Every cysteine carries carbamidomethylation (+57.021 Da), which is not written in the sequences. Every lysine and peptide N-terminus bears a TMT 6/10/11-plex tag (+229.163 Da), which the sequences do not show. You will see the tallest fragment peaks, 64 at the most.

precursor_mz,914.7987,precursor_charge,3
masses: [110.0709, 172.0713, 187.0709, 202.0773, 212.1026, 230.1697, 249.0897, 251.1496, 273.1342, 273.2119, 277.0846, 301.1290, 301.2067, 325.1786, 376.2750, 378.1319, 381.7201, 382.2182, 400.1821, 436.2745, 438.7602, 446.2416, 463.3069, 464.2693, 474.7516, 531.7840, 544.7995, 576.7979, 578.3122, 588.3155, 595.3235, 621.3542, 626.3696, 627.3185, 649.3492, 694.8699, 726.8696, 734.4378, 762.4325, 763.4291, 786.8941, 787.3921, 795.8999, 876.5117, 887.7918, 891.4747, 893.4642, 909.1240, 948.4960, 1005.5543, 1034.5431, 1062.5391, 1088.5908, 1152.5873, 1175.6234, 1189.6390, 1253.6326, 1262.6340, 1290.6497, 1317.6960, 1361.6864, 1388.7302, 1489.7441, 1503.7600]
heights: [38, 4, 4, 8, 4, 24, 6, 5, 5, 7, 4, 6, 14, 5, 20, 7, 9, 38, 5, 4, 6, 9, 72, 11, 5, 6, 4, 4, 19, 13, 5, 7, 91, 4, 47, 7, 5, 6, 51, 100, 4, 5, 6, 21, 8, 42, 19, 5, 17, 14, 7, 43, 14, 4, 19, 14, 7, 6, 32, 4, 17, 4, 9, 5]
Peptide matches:
1. AYNALEGNIDAQTM(+15.99)EIHYSK - 0.99
PTMs: oxidation on M14 | Chemical formula: C114[13C]8H190N28[15N]2O39S | Precursor mass error: +0.2 ppm | Explained intensity: 91% | Observed mass: 2741.374 Da | Specificity: one end was not made by the enzyme | Stretches of unproven order: none
Labelled peaks:
376.2750,y1
463.3069,y2
626.3696,y3
763.4291,y4
382.2182,y4(2+)
876.5117,y5
438.7602,y5(2+)
1005.5543,y6
1152.5873,y7
576.7979,y7(2+)
1253.6326,y8
627.3185,y8(2+)
726.8696,y10(2+)
301.2067,b1
464.2693,b2
578.3122,b3
649.3492,b4
762.4325,b5
891.4747,b6
948.4960,b7
1062.5391,b8
1175.6234,b9
1290.6497,b10
1361.6864,b11
1489.7441,b12
1088.5908,y7-CH4SO
544.7995,y7-CH4SO(2+)
1189.6390,y8-CH4SO
595.3235,y8-CH4SO(2+)
1317.6960,y9-CH4SO
1388.7302,y10-CH4SO
694.8699,y10-CH4SO(2+)
1503.7600,y11-CH4SO
273.2119,a1
436.2745,a2
621.3542,a4
734.4378,a5
1034.5431,a8
893.4642,parent-CH4SO(3+)
909.1240,parent-NH3(3+)
172.0713,int GN
187.0709,int EG
249.0897,int TM(+15.99)
251.1496,int IH
273.1342,int HY-CO
277.0846,int M(+15.99)E
301.1290,int HY
378.1319,int TM(+15.99)E
400.1821,int GNID
110.0709,imm. H
230.1697,intact tag

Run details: Sample: Chryseobacterium sp. P567. Sample conditions: strain: WX1; material: cells; time: 24 h; medium: doxycycline degradation medium. Cleavage enzyme: trypsin. Fragmentation by HCD; spectra measured on Orbitrap Exploris 480.